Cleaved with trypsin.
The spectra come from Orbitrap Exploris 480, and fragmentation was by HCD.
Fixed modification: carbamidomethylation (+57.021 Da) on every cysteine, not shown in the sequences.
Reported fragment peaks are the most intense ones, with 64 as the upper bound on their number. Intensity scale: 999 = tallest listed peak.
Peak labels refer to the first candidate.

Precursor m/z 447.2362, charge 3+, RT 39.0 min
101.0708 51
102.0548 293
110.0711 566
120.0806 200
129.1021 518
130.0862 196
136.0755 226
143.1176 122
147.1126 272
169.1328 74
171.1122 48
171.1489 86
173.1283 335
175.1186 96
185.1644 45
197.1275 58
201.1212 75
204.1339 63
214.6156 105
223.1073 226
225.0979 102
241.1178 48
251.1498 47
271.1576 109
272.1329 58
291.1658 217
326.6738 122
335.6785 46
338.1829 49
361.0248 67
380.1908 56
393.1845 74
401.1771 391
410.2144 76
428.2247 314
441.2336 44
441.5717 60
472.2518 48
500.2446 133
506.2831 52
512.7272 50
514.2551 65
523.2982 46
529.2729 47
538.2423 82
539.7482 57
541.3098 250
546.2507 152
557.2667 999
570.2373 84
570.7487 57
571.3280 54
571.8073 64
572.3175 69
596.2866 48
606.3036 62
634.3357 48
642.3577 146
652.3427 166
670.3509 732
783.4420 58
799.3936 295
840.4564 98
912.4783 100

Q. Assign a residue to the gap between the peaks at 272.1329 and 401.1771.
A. They sit 129.0442 apart, and that matches glutamate (E) (residue mass 129.0426).

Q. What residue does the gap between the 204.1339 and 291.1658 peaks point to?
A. The spacing of 87.0319 matches serine (S), whose residue mass is 87.0320.

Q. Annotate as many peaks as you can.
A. 147.1126: y1, 204.1339: y2, 291.1658: y3, 428.2247: y4, 214.6156: y4²⁺, 541.3098: y5, 271.1576: y5²⁺, 783.4420: y7, 840.4564: y8, 272.1329: b2, 401.1771: b3, 500.2446: b4, 557.2667: b5, 670.3509: b6, 335.6785: b6²⁺, 799.3936: b7, 912.4783: b8, 129.1021: y1-H2O, 130.0862: y1-NH3, 410.2144: y4-H2O, 523.2982: y5-H2O, 652.3427: b6-H2O, 326.6738: b6-H2O²⁺, 472.2518: a4, 529.2729: a5, 642.3577: a6, 441.2336: precursor-H2O³⁺, 143.1176: int GI-CO, 171.1122: int GI, 225.0979: int HS, 251.1498: int IH, 338.1829: int IHS, 380.1908: int EIH, 102.0548: Imm-E, 110.0711: Imm-H, 441.5717: precursor-H2O³⁺ 13C

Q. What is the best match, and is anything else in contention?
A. RDEVGIEIHSGK 0.99

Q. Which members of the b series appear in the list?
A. b2, b3, b4, b5, b6, b7 and b8.

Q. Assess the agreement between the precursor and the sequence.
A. m/z calculated: 447.2370. Resulting error: -1.8 ppm.

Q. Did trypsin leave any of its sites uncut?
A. Yes: after R1 (1 in all).

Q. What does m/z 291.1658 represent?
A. m/z 291.1658 is due to y3, that is, the last 3 residues (SGK), charge 1+.